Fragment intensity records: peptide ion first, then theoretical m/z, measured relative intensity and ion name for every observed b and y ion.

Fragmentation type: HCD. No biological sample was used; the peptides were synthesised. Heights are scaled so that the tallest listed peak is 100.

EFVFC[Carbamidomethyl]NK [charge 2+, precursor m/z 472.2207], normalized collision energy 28
147.113	3	y1+
261.156	19	y2+
277.118	13	b2+
284.631	5	y4++
334.165	8	y5++
376.187	1	b3+
421.186	45	y3+
568.255	100	y4+
667.323	43	y5+
814.392	3	y6+

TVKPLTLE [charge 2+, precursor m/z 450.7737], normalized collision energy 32
148.060	100	y1+
201.123	20	b2+
261.145	33	y2+
320.705	1	b6++
329.218	6	b3+
362.192	2	y3+
377.247	2	b7++
426.271	6	b4+
475.276	2	y4+
539.355	9	b5+
572.329	13	y5+
640.403	37	b6+
700.424	51	y6+
753.487	6	b7+
799.492	2	y7+

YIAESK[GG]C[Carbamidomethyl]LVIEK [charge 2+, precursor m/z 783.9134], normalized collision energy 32
147.113	29	y1+
276.155	40	y2+
277.155	71	b2+
348.192	23	b3+
389.239	50	y3+
477.234	6	b4+
488.308	23	y4+
502.284	3	y7++
540.263	7	b8++
545.800	21	y8++
610.321	2	y9++
645.840	25	y10++
646.339	10	b10++
761.423	39	y6+
806.404	3	b6+
966.435	3	b7+
1003.560	20	y7+
1079.519	5	b8+
1090.593	56	y8+
1178.587	9	b9+
1219.635	36	y9+
1290.672	100	y10+
1291.672	30	b10+
1403.756	4	y11+

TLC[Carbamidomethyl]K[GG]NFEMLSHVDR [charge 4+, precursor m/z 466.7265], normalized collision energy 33
175.119	29	y1+
215.139	23	b2+
263.640	27	y4++
290.146	14	y2+
307.156	29	y5++
363.698	20	y6++
375.170	4	b3+
389.214	29	y3+
429.219	30	y7++
493.740	20	y8++
526.273	43	y4+
550.589	7	y12+++
567.274	16	y9++
613.305	100	y5+
617.308	5	b4+
624.296	11	y10++
726.389	41	y6+
731.350	2	b5+
857.430	22	y7+
986.472	12	y8+
1133.541	3	y9+

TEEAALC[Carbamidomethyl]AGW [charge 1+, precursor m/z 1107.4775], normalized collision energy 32
205.097	25	y1+
231.098	76	b2+
262.119	38	y2+
333.156	15	y3+
360.140	92	b3+
431.177	100	b4+
493.186	42	y4+
502.214	96	b5+
606.270	13	y5+
615.298	33	b6+
775.329	8	b7+

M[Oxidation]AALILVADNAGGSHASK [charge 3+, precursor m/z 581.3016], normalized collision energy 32
147.113	13	y1+
219.080	62	b2+
234.145	11	y2+
290.117	50	b3+
305.182	11	y3+
403.201	36	b4+
414.702	8	y9++
472.215	8	y10++
507.734	15	y11++
516.285	38	b5+
529.273	9	y5+
557.268	11	y12++
586.294	14	y6+
613.810	18	y13++
629.369	44	b6+
643.316	100	y7+
670.352	13	y14++
714.353	40	y8+
726.894	7	y15++
728.438	14	b7+
762.412	7	y16++
828.396	24	y9+
943.423	51	y10+
1014.460	74	y11+
1113.528	17	y12+

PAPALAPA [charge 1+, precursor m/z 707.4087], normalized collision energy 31
169.097	52	b2+
187.108	20	y2+
258.145	7	y3+
266.150	17	b3+
337.187	64	b4+
450.271	69	b5+
521.308	100	b6+
539.319	25	y6+

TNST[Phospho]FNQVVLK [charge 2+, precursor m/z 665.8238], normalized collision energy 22
147.113	68	y1+
216.098	95	b2+
260.197	100	y2+
303.130	27	b3+
359.265	67	y3+
458.334	27	y4+
586.392	12	y5+
615.300	18	y10++
700.435	85	y6+
847.504	43	y7+
972.382	17	b8+
1028.518	22	y8+
1071.451	20	b9+
1115.550	89	y9+
1184.535	28	b10+

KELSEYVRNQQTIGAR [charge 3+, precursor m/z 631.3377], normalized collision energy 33
175.119	16	y1+
258.145	7	b2+
303.178	6	y3+
371.229	5	b3+
416.262	3	y4+
517.309	6	y5+
522.289	4	y9++
571.823	6	y10++
587.304	4	b5+
645.368	4	y6+
653.355	24	y11++
717.876	15	y12++
750.367	1	b6+
761.392	70	y13++
773.426	3	y7+
817.934	100	y14++
882.455	86	y15++
887.469	12	y8+

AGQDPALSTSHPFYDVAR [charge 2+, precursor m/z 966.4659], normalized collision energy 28
175.119	5	y1+
246.156	2	y2+
257.124	4	b3+
345.224	11	y3+
372.151	8	b4+
460.251	5	y4+
469.204	1	b5+
540.241	7	b6+
623.315	2	y5+
653.325	14	b7+
696.849	2	y12++
740.357	2	b8+
770.383	4	y6+
780.894	100	y14++
838.407	13	y15++
867.436	50	y7+
902.437	23	y16++
930.947	4	y17++
1004.495	14	y8+
1065.496	12	b11+
1091.527	14	y9+
1192.575	14	y10+
1279.607	35	y11+
1392.691	9	y12+
1463.728	5	y13+
1472.680	1	b14+
1560.781	15	y14+
1587.707	6	b15+

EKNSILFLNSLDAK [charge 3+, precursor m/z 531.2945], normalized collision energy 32
147.113	7	y1+
218.150	25	y2+
258.145	5	b2+
286.656	1	b5++
333.177	20	y3+
372.188	4	b3+
380.714	3	y7++
446.261	12	y4+
454.248	2	y8++
459.220	5	b4+
533.293	34	y5+
572.304	16	b5+
647.336	100	y6+
685.388	15	b6+
760.420	56	y7+
832.456	17	b7+
907.488	37	y8+
945.540	1	b8+
1020.572	8	y9+

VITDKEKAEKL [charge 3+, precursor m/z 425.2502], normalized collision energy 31
132.102	7	y1+
213.160	15	b2+
260.197	23	y2+
389.239	4	y3+
423.258	24	y7++
460.277	10	y4+
480.772	19	y8++
531.295	100	y9++
587.838	29	y10++
717.414	21	y6+
845.509	15	y7+
960.536	11	y8+
1061.584	7	y9+

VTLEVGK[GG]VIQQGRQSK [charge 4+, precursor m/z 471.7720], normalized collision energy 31
147.113	8	y1+
201.123	33	b2+
234.145	4	y2+
288.167	1	y5++
314.207	1	b3+
352.196	2	y6++
416.225	10	y7++
429.249	5	y10+++
443.250	9	b4+
448.257	6	y11+++
472.767	29	y8++
481.279	17	y12+++
522.301	44	y9++
542.318	1	b5+
561.988	11	y14+++
575.326	14	y5+
595.671	5	y15+++
599.340	2	b6+
643.370	23	y10++
671.881	100	y11++
703.385	21	y6+
721.415	100	y12++
785.937	98	y13++
831.443	20	y7+
842.479	4	y14++
944.527	16	y8+
1043.596	9	y9+

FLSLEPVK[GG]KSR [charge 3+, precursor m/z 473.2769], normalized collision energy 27
261.160	9	b2+
262.151	1	y2+
348.192	1	b3+
390.246	2	y3+
414.756	29	y6++
479.277	7	y7++
535.819	7	y8++
579.336	100	y9++
632.384	3	y4+
635.878	16	y10++
828.505	16	y6+
957.548	3	y7+